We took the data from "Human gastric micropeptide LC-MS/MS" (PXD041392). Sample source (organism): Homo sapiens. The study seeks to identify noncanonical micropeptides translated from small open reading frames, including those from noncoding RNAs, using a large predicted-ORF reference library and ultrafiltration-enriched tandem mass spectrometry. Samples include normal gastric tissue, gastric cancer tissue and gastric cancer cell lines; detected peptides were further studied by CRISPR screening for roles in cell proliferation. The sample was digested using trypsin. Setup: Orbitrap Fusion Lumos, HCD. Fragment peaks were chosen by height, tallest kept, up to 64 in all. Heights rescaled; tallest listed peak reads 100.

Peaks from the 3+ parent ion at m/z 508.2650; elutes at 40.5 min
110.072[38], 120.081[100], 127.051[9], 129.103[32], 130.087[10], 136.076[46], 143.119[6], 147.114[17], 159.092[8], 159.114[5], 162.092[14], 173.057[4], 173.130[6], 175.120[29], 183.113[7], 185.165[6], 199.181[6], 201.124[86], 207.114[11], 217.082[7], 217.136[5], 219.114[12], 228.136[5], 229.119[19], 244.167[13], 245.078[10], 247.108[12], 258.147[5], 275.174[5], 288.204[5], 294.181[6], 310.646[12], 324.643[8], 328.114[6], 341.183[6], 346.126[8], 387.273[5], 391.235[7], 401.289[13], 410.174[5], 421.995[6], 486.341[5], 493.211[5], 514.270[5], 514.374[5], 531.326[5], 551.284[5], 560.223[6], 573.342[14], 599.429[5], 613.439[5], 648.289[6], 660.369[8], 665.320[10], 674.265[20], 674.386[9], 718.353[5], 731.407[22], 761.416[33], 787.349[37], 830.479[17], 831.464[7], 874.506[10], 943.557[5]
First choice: FSTDELVAEVEKR
ID confidence: good
Precursor error: +3.7 ppm
Cleavages seen: 6 of 12
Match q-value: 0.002
Neutral mass: 1521.773 Da
Order not fixed by the main ion series: F1-E5, V10-K12
Marked peaks:
120.081 → immonium F
175.120 → y1
731.407 → y6
830.479 → y7
207.114 → a2
346.126 → int. TDE
660.369 → y5
328.114 → int. TDE-H2O
943.557 → y8
531.326 → y4